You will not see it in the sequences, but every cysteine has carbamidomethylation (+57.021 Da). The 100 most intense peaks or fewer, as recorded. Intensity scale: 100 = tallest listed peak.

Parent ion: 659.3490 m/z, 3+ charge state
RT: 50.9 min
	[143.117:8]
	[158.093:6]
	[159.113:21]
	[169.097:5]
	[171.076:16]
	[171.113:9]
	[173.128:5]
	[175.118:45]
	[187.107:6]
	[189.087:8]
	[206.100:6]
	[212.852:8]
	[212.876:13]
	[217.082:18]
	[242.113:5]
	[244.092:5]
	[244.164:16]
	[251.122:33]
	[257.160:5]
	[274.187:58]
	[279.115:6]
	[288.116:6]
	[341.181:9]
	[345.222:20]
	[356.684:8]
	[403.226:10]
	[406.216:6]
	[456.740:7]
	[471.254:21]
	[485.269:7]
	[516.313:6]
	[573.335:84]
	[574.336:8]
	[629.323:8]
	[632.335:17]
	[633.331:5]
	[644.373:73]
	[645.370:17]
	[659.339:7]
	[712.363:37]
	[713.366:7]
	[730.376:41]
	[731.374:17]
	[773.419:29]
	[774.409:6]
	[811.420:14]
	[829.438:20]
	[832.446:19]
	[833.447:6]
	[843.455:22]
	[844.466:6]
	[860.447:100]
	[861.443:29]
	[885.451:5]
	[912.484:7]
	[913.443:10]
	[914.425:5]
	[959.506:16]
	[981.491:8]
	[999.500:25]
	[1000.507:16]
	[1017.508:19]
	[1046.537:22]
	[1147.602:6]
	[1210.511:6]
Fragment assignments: -
Peptide: no reliable match

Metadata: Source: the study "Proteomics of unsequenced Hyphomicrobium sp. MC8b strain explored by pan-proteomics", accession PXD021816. Sample from Hyphomicrobium sp. MC8b. Recorded for this sample: strain: MC8b; material: cells; medium: mineral minimal medium; time: exponential phase; genome: PRJEB40967. Protease for the digest: trypsin. These spectra were measured on Q Exactive HF.